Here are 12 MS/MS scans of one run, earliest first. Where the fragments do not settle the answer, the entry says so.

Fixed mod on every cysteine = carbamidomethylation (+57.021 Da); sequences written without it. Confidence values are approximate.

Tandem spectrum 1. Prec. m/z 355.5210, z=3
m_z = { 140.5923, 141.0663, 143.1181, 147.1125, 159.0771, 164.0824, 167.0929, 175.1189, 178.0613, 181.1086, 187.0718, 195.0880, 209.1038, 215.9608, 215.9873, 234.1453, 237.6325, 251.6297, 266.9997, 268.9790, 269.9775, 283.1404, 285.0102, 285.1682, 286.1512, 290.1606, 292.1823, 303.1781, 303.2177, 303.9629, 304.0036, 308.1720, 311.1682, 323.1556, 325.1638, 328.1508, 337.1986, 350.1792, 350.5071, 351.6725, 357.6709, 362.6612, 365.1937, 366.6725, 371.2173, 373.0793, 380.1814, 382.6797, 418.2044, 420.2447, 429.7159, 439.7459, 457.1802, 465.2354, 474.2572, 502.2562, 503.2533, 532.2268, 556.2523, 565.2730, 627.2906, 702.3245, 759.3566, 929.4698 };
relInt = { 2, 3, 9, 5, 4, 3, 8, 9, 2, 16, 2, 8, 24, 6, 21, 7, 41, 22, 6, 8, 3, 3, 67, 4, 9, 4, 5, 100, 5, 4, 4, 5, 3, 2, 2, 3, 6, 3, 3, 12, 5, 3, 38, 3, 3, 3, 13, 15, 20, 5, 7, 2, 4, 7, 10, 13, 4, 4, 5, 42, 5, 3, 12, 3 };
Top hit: GEHAHLSVSK, favoured
Explained peaks: {"147.1125": "y1", "234.1453": "y2", "420.2447": "y4", "371.2173": "y7^2", "439.7459": "y8^2", "187.0718": "b2", "532.2268": "b5", "323.1556": "b6^2", "366.6725": "b7^2", "627.2906": "b6-H2O", "357.6709": "b7-H2O^2", "159.0771": "a2"}

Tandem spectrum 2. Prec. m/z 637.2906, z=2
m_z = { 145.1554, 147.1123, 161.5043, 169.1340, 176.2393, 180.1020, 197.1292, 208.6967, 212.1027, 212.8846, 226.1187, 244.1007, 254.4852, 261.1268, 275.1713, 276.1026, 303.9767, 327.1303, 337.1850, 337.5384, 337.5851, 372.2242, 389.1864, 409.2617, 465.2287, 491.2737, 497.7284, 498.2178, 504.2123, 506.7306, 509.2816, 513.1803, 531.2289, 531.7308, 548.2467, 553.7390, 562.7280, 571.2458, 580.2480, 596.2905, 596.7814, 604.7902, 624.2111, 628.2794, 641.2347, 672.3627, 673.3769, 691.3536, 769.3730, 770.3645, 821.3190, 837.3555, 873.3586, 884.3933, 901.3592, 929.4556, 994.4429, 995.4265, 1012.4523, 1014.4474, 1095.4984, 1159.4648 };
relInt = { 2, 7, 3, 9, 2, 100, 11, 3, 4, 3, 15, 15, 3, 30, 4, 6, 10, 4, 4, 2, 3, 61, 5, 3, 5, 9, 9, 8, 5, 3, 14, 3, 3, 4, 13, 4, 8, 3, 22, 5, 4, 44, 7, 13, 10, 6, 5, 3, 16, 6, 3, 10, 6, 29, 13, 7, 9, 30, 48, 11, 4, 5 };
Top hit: LM[Oxidation]QDMEHPQK picked at isotope +1, secure
Intensity explained: 62%; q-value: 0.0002
Explained peaks: {"147.1123": "y1", "275.1713": "y2", "372.2242": "y3", "509.2816": "y4", "769.3730": "y6", "884.3933": "y7", "1012.4523": "y8", "506.7306": "y8^2", "580.2480": "y9^2", "261.1268": "b2", "389.1864": "b3", "504.2123": "b4", "901.3592": "b7", "491.2737": "y4-H2O", "994.4429": "y8-H2O", "995.4265": "y8-NH3", "497.7284": "y8-H2O^2", "498.2178": "y8-NH3^2", "548.2467": "y9-CH4SO^2", "571.2458": "y9-H2O^2", "197.1292": "b2-CH4SO", "837.3555": "b7-CH4SO", "873.3586": "a7", "604.7902": "precursor-CH4SO^2", "628.2794": "precursor-NH3^2", "226.1187": "int(PQ)", "276.1026": "int(M[Oxidation]Q)", "513.1803": "int(DMEH)"}

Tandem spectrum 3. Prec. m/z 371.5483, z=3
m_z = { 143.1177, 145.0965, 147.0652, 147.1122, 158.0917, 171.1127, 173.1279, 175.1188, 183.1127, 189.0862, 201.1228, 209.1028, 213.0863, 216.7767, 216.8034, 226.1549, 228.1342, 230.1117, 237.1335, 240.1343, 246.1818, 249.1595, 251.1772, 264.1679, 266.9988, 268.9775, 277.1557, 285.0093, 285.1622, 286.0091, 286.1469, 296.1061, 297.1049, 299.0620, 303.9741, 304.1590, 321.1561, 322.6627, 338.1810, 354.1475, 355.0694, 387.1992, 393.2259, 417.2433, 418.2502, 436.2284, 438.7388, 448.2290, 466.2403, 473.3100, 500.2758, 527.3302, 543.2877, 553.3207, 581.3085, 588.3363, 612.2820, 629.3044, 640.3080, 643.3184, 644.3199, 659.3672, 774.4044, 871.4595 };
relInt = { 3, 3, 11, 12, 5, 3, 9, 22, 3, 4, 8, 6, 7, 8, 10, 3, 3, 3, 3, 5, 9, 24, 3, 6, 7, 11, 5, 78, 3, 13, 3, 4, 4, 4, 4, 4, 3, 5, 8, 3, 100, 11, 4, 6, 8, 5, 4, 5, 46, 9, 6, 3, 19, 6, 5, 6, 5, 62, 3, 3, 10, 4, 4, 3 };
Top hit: IKPDAN[Deamidated]GAVVK, probable
Error: -0.6 ppm; Intensity explained: 10%; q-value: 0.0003
Explained peaks: {"147.1122": "y1", "246.1818": "y2", "173.1279": "y3^2", "473.3100": "y5", "588.3363": "y6", "659.3672": "y7", "774.4044": "y8", "871.4595": "y9", "436.2284": "y9^2", "500.2758": "y10^2"}

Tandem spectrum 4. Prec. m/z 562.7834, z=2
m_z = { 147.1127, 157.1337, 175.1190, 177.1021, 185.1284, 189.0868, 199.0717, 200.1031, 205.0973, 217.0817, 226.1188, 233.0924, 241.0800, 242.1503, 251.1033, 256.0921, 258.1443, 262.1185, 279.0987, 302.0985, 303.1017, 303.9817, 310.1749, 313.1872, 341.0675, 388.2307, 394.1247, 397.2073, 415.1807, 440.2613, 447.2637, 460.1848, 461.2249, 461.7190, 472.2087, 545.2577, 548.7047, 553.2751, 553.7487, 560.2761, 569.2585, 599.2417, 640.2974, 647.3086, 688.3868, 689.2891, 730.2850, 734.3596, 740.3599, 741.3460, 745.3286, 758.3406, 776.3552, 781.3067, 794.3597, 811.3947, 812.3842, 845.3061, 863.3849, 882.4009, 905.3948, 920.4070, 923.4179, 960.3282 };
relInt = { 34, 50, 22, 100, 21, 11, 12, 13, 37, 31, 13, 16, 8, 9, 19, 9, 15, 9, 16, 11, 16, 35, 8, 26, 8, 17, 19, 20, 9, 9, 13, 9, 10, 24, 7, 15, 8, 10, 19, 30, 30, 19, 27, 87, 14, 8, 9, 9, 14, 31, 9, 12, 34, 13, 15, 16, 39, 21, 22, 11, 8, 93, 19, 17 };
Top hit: ALQATAGN[Deamidated]SYK, secure
Error: +1.1 ppm; Intensity explained: 26%; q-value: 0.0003
Explained peaks: {"147.1127": "y1", "310.1749": "y2", "397.2073": "y3", "569.2585": "y5", "640.2974": "y6", "741.3460": "y7", "812.3842": "y8", "185.1284": "b2", "313.1872": "b3", "794.3597": "y8-H2O", "923.4179": "y9-NH3", "461.7190": "y9-H2O^2", "157.1337": "a2"}

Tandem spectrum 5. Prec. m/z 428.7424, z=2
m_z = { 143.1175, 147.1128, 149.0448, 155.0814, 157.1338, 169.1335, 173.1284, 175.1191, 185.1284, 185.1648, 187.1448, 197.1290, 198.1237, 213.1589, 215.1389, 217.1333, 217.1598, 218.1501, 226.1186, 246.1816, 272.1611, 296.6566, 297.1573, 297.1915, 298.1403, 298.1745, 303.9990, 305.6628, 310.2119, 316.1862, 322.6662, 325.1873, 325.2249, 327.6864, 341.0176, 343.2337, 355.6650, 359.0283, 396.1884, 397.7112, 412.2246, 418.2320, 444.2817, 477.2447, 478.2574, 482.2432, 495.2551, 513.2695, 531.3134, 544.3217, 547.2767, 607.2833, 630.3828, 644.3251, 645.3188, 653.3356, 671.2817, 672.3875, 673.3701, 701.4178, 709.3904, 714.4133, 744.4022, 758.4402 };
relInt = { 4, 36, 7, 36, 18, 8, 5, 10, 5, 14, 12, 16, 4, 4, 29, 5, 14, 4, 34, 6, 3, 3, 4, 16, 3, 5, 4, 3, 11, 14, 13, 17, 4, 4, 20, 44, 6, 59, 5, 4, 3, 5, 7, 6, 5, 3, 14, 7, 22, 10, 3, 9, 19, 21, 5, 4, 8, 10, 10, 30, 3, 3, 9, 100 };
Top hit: VLPEAQ[Deamidated]AK, uncertain
Explained peaks: {"147.1128": "y1", "218.1501": "y2", "418.2320": "y4", "547.2767": "y5", "644.3251": "y6", "322.6662": "y6^2", "213.1589": "b2", "310.2119": "b3", "185.1648": "a2"}

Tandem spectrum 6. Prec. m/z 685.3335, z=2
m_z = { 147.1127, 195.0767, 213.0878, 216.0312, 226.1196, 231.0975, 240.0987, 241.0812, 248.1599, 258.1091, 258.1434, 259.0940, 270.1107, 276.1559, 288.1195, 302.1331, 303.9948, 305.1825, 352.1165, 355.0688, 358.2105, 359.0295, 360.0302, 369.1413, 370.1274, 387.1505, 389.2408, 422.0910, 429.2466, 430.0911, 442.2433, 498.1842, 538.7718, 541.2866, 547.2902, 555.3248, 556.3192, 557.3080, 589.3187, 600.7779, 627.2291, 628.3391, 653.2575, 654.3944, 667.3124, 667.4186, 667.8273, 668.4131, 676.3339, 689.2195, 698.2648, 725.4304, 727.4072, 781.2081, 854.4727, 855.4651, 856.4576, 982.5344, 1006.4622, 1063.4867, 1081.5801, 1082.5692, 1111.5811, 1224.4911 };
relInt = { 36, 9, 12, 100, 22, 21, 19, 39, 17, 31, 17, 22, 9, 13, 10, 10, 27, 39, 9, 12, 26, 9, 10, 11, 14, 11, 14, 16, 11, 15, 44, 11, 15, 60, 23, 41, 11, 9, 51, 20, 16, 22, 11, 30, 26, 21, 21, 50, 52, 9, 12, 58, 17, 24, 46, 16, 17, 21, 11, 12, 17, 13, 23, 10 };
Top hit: EEEQEAVLHGTK, secure
Error: +0.2 ppm; Intensity explained: 40%; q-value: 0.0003
Explained peaks: {"147.1127": "y1", "248.1599": "y2", "305.1825": "y3", "442.2433": "y4", "555.3248": "y5", "654.3944": "y6", "725.4304": "y7", "854.4727": "y8", "982.5344": "y9", "1111.5811": "y10", "259.0940": "b2", "547.2902": "y10-H2O^2", "241.0812": "b2-H2O", "370.1274": "b3-H2O", "498.1842": "b4-H2O", "627.2291": "b5-H2O", "698.2648": "b6-H2O", "231.0975": "a2", "676.3339": "precursor-H2O^2", "369.1413": "int(EEQ-H2O)", "387.1505": "int(EEQ)"}

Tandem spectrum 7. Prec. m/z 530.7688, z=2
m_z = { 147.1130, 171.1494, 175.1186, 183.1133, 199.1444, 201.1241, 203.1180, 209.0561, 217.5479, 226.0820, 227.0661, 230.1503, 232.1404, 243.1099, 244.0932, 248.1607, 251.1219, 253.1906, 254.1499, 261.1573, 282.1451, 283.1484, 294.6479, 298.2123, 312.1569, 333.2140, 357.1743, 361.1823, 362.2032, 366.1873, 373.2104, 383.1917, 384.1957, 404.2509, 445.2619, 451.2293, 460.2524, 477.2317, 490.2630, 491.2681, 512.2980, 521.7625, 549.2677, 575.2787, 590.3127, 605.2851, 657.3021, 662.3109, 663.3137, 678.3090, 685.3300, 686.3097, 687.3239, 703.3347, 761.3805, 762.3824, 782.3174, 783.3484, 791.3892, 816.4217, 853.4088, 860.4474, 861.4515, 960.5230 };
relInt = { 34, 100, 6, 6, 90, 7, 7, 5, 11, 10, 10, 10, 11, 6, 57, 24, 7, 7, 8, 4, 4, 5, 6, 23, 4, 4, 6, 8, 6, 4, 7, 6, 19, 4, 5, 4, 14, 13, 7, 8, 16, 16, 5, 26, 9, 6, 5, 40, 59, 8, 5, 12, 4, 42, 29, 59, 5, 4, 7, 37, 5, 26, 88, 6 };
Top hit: NQDLISENK, outside chance / QGQDN[Deamidated]LASVK, outside chance / QGQ[Deamidated]DNLASVK, outside chance / Q[Deamidated]GQDNLASVK, outside chance
Explained peaks, taking the likeliest candidate: {"147.1130": "y1", "261.1573": "y2", "477.2317": "y4", "590.3127": "y5", "243.1099": "b2", "226.0820": "b2-NH3", "783.3484": "b7-NH3", "521.7625": "precursor-H2O^2"}

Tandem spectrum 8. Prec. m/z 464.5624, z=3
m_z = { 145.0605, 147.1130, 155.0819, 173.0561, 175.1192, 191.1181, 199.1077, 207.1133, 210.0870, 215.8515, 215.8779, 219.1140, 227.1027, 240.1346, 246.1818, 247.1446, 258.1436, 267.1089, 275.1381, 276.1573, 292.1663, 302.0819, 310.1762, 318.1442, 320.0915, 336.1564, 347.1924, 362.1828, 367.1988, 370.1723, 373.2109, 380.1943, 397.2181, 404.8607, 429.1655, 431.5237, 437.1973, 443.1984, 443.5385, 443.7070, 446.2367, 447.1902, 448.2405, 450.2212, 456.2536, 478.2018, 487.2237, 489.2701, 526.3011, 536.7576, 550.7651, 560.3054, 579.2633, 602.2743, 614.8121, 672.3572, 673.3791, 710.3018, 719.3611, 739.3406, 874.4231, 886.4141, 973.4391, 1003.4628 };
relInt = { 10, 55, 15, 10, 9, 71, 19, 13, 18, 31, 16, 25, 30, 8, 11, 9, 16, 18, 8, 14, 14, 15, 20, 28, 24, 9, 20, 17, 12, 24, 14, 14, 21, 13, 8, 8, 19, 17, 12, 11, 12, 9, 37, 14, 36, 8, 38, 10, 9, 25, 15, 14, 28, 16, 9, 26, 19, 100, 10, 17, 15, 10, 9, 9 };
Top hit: YKPESDE[Dehydrated]LTAEK, outside chance / YKPESD[Dehydrated]ELTAEK, outside chance / YKPES[Dehydrated]DELTAEK, outside chance / YKPE[Dehydrated]SDELTAEK, outside chance
Explained peaks, taking the likeliest candidate: {"147.1130": "y1", "276.1573": "y2", "347.1924": "y3", "448.2405": "y4", "672.3572": "y6", "874.4231": "y8", "1003.4628": "y9", "550.7651": "y10^2", "614.8121": "y11^2", "292.1663": "b2", "258.1436": "y2-H2O", "275.1381": "b2-NH3"}

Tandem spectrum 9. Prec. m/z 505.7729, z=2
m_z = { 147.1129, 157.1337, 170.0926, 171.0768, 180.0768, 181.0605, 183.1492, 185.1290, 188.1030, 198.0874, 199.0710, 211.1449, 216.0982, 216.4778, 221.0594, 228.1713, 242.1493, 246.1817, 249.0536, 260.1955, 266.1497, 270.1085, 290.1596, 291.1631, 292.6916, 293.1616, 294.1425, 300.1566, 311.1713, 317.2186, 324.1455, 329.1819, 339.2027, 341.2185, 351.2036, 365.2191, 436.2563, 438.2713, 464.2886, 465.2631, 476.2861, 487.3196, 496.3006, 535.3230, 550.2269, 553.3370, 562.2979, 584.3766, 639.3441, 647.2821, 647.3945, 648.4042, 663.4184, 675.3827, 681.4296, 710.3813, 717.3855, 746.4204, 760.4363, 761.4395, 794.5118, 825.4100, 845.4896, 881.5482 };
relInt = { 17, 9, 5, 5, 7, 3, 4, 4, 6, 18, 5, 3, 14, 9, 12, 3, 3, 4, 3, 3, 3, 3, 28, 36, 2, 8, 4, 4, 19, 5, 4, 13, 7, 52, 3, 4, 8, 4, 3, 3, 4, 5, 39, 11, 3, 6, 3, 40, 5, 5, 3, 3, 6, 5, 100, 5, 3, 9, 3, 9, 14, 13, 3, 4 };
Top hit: ALDAYLSTR picked at isotope +1, uncertain
Explained peaks: {"476.2861": "y4", "639.3441": "y5", "710.3813": "y6", "825.4100": "y7", "185.1290": "b2", "300.1566": "b3", "311.1713": "y5-H2O^2", "157.1337": "a2"}

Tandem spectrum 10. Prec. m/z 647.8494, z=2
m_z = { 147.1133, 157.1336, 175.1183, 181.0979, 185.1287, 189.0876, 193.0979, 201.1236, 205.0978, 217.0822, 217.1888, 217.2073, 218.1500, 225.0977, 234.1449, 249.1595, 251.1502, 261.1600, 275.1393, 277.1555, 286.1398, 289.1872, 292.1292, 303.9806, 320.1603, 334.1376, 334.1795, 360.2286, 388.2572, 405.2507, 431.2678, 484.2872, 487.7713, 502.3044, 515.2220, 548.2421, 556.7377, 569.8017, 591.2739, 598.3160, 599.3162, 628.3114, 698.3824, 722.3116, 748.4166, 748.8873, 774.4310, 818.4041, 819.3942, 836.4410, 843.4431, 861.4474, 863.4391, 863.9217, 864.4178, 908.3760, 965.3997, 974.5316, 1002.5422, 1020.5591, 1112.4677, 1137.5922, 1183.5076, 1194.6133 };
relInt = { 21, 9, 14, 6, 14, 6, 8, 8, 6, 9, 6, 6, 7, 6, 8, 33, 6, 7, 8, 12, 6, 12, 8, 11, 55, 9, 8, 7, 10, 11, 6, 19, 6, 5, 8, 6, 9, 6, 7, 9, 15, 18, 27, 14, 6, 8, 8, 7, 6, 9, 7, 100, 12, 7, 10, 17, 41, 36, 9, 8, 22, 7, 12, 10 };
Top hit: VGYIYVDHLSK picked at isotope +1, secure
Intensity explained: 38%; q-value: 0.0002
Explained peaks: {"147.1133": "y1", "234.1449": "y2", "484.2872": "y4", "599.3162": "y5", "698.3824": "y6", "861.4474": "y7", "974.5316": "y8", "487.7713": "y8^2", "1137.5922": "y9", "1194.6133": "y10", "320.1603": "b3", "843.4431": "y7-H2O", "515.2220": "int(YVDH)"}

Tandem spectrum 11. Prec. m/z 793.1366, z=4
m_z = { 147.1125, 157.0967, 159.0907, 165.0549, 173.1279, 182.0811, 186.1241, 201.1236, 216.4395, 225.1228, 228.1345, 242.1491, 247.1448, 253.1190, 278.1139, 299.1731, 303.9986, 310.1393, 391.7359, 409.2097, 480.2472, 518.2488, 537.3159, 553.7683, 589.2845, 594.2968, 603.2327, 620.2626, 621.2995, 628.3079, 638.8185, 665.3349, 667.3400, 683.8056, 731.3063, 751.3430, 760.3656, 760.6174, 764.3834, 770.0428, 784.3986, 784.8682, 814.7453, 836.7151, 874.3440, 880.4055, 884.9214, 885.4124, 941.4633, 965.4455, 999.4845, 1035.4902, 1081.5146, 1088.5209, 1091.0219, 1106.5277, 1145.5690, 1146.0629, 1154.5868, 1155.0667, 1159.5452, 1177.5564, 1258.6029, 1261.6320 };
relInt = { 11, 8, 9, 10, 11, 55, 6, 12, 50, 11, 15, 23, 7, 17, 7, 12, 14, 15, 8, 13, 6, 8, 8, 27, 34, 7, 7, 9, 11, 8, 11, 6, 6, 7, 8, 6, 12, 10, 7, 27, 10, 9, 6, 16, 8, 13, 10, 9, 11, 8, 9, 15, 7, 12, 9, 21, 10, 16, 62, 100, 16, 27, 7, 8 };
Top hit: IQGGYENVPTIDIHMN[Deamidated]QINFEREWHK, outside chance / IQGGYENVPTIDIHMNQ[Deamidated]INFEREWHK, outside chance / IQGGYENVPTIDIHMNQIN[Deamidated]FEREWHK, outside chance / IQGGYEN[Deamidated]VPTIDIHMNQINFEREWHK, outside chance
Explained peaks, taking the likeliest candidate: {"147.1125": "y1", "1145.5690": "y8", "885.4124": "y13^2", "628.3079": "y14^3", "999.4845": "y15^2", "1106.5277": "y17^2", "1155.0667": "y18^2", "1261.6320": "y20^2", "242.1491": "b2", "299.1731": "b3", "621.2995": "y9-NH3^2", "1146.0629": "y18-H2O^2", "225.1228": "b2-NH3", "1154.5868": "b11-H2O", "760.3656": "b14-H2O^2", "278.1139": "int(GGY)", "159.0907": "immonium W"}

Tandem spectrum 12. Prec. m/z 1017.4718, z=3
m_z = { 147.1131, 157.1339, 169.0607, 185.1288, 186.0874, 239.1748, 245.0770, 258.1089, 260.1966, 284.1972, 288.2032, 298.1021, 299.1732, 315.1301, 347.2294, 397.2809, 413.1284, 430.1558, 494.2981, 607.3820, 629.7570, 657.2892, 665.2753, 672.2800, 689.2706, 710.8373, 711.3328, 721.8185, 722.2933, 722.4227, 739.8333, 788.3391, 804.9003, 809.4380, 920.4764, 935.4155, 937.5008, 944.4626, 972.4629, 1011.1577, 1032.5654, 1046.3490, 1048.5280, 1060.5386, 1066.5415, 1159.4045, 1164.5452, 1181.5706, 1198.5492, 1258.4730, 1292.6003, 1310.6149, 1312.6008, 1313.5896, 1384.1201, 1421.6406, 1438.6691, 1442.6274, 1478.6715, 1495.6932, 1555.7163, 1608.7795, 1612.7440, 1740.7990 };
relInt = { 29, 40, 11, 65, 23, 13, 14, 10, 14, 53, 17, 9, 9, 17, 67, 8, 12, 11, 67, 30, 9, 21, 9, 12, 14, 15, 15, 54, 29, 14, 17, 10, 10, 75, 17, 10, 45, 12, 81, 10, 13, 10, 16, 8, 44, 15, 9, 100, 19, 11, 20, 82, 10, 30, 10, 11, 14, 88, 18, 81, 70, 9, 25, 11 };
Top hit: unidentified

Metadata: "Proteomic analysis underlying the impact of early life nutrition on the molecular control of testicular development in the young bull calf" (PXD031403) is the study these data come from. The analysed material came from Bos taurus. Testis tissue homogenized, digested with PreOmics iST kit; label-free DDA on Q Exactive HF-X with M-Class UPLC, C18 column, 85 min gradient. Experimental condition: material: testes parenchyma. Proteolysis was carried out with trypsin. The technique used to fragment the peptides was HCD.